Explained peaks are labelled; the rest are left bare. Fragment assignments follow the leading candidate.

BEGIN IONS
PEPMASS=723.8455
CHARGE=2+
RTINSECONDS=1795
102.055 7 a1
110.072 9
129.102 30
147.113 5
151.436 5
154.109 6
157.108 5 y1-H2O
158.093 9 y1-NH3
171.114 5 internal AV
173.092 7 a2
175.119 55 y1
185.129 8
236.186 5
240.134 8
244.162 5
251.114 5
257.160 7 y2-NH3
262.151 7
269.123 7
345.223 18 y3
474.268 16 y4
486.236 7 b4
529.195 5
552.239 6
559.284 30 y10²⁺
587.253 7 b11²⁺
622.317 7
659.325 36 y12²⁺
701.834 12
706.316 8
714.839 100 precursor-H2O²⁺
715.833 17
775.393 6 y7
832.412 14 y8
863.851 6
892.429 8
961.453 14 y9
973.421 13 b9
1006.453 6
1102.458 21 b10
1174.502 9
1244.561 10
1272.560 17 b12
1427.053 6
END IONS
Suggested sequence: EAEREGATEEAVR
Conf.: very strong, 99%
Modifications: none
Formula: C57H95N19O25
Mass error: +1.2 ppm
Cleavages seen: 9 of 12
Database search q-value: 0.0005
Measured neutral mass: 1445.676 Da
Stretches of unproven order: A2-E3, A7-E9

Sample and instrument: The study's record names Homo sapiens and Mus musculus. Proteolysis was carried out with trypsin. Mass spectrometer used: Q Exactive.